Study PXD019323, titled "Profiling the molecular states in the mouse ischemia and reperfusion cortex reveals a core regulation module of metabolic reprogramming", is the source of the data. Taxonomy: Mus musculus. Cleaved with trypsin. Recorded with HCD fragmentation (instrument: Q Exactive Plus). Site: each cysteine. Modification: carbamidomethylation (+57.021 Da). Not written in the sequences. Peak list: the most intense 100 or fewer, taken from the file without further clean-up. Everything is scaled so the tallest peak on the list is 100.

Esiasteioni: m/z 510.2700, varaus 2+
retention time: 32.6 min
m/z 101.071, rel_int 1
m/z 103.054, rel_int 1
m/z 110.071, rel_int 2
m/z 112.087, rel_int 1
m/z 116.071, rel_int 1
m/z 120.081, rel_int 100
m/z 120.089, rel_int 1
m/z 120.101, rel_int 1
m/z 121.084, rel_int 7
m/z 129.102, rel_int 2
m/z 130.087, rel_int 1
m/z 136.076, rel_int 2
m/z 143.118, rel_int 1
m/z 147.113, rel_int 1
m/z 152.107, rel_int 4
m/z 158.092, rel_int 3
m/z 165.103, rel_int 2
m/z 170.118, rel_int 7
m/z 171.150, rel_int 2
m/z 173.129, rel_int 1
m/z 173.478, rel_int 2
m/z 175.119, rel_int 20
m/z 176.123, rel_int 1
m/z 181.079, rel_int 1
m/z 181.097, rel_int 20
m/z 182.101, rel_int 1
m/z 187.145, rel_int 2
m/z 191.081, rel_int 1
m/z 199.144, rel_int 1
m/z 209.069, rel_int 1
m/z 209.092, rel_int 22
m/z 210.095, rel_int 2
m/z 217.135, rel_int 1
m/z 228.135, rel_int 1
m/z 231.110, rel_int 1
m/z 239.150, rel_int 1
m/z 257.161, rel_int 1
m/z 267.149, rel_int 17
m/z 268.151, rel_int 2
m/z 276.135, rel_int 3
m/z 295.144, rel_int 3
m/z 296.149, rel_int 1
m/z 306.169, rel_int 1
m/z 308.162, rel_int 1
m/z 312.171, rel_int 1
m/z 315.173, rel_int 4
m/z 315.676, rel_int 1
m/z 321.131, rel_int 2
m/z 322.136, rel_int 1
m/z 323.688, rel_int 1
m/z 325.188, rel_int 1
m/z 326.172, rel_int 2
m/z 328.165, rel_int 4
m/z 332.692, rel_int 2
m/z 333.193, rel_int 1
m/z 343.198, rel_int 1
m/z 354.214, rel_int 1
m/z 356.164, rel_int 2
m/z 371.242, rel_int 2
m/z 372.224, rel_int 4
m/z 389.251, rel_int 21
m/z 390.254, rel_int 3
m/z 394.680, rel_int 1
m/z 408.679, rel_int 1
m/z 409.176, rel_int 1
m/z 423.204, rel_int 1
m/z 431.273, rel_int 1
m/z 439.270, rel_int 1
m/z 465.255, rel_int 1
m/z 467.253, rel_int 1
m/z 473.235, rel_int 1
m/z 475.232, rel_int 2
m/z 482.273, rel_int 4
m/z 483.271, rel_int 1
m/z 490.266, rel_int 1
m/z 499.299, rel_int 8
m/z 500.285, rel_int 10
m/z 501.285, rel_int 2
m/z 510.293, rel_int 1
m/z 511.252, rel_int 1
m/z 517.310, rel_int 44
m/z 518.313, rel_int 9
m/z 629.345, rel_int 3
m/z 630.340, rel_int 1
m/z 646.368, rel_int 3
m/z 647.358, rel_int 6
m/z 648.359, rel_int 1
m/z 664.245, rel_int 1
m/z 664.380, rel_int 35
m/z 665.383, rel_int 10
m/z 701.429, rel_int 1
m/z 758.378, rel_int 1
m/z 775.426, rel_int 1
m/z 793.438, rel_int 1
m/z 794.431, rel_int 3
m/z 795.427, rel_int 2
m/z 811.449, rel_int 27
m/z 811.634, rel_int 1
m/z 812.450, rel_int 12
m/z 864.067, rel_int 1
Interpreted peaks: 175.119 -> y1 +R, 389.251 -> y2 +K(hib), 517.310 -> y3 +Q, 343.198 -> b3 +KDV, 423.204 -> b6²⁺ +CQK(hib), 158.092 -> y1-NH3, 371.242 -> y2-H2O, 372.224 -> y2-NH3, 499.299 -> y3-H2O, 500.285 -> y3-NH3, 325.188 -> b3-H2O, 326.172 -> b3-NH3, 101.071 -> imm Q, 112.087 -> imm R-NH3, 176.123 -> y1 iso1, 390.254 -> y2 iso1, 501.285 -> y3-NH3 iso1, 518.313 -> y3 iso1
Proposed peptide: KDVCQK(hib)R
Confidence: very likely
Monoisotopic mass: 1018.5230 Da
Share of listed intensity explained: 27%
Bond coverage: 4 of 6
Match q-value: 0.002
Protein's organism: Mus musculus
Neutral mass: 1018.525 Da
Residues the ladder does not order: K1-V3